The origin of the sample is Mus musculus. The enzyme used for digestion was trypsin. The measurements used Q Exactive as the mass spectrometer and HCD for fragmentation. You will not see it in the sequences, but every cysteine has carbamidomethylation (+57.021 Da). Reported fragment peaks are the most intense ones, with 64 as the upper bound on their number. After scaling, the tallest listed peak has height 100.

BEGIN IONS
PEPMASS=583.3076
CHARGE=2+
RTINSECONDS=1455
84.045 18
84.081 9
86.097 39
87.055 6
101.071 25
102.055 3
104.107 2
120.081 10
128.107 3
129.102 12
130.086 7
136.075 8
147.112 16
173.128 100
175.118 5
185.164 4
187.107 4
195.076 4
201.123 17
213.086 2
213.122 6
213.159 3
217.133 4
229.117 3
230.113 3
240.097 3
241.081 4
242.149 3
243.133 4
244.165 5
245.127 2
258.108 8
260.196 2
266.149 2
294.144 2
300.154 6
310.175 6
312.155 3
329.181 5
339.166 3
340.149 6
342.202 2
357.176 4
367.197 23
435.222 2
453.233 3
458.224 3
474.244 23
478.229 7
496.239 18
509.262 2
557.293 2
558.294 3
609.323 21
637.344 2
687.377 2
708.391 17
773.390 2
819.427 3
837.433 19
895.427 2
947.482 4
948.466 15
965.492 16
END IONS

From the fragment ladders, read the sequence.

The precursor m/z of 583.3076 at charge 2+ translates to a neutral mass of 1164.601 Da.

y series, read from the C-terminus, beginning at water plus a proton (19.018):
y1 147.112: +128.094 = K
y2 310.175: +163.063 = Y
y3 367.197: +57.022 = G
y4 496.239: +129.042 = E
y5 609.323: +113.084 = L/I
y6 708.391: +99.068 = V
y7 837.433: +129.042 = E
y8 965.492: +128.059 = Q
Gap between the last y ion and the whole peptide (MH+): 200.12 = a mass that would fit L/I + S, or T + V

b ladder, read from the N-terminal end, beginning with a proton (1.007):
b2 201.123: +200.116 = a mass that would fit L/I + S, or T + V
b3 329.181: +128.058 = Q
b4 458.224: +129.043 = E
b5 557.293: +99.069 = V

Sequence with mass gaps: (200.116 Da)QEVLEGYK. I and L are not distinguished.

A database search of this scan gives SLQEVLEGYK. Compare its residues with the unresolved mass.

The gap of 200.116 is SL, calculated 200.116.
The peptide's calculated mass is 1164.603 Da.

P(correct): 99%
Ions assigned: 84.045 (immonium E-H2O) | 84.081 (immonium K-NH3) | 86.097 (immonium L/I) | 101.071 (immonium Q) | 102.055 (immonium E) | 129.102 (y1-H2O) | 130.086 (y1-NH3) | 136.075 (immonium Y) | 147.112 (y1) | 173.128 (a2) | 185.164 (int. VL-CO) | 201.123 (b2) | 213.159 (int. VL) | 229.117 (int. EV) | 230.113 (int. QE-CO) | 240.097 (int. QE-H2O) | 242.149 (int. LQ) | 243.133 (int. LE) | 258.108 (int. QE) | 300.154 (int. LEG) | 310.175 (y2) | 312.155 (b3-NH3) | 329.181 (b3) | 339.166 (int. QEV-H2O) | 342.202 (int. EVL) | 357.176 (int. QEV) | 367.197 (y3) | 458.224 (b4) | 474.244 (y8-H2O++) | 478.229 (y4-H2O) | 496.239 (y4) | 557.293 (b5) | 609.323 (y5) | 708.391 (y6) | 819.427 (y7-H2O) | 837.433 (y7) | 947.482 (y8-H2O) | 948.466 (y8-NH3) | 965.492 (y8)